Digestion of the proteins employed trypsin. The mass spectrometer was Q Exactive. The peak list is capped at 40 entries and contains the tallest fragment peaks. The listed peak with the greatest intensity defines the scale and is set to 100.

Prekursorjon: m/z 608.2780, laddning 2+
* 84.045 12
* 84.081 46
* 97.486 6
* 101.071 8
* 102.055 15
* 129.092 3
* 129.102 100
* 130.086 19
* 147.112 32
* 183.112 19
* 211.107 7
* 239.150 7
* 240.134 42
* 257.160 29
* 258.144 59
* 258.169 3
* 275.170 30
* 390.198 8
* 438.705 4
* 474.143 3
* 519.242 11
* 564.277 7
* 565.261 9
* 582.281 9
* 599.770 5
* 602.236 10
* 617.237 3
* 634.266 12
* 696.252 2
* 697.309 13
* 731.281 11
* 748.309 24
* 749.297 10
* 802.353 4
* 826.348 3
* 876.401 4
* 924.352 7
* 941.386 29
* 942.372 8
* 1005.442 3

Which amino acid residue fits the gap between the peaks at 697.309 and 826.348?
Measured gap 129.039 versus residue mass 129.043: a match to glutamate (E).

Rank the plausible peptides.
(pyro)-QVEKNDEDQK
Est. probability: 99%

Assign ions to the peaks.
84.045 [a1], 84.081 [immonium K-NH3], 101.071 [immonium Q], 102.055 [immonium E], 129.102 [y1-H2O], 130.086 [y1-NH3], 147.112 [y1], 183.112 [a2], 211.107 [b2], 257.160 [y2-H2O], 258.144 [y2-NH3], 275.170 [y2], 390.198 [y3], 438.705 [y7++], 474.143 [NDED internal], 519.242 [y4], 564.277 [b5-H2O], 565.261 [b5-NH3], 582.281 [b5], 599.770 [precursor-NH3++], 617.237 [y5-NH3], 634.266 [y5], 697.309 [b6], 731.281 [y6-NH3], 748.309 [y6], 826.348 [b7], 876.401 [y7], 924.352 [b8-NH3], 941.386 [b8], 1005.442 [y8]

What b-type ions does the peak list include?
b2, b5, b6, b7 and b8.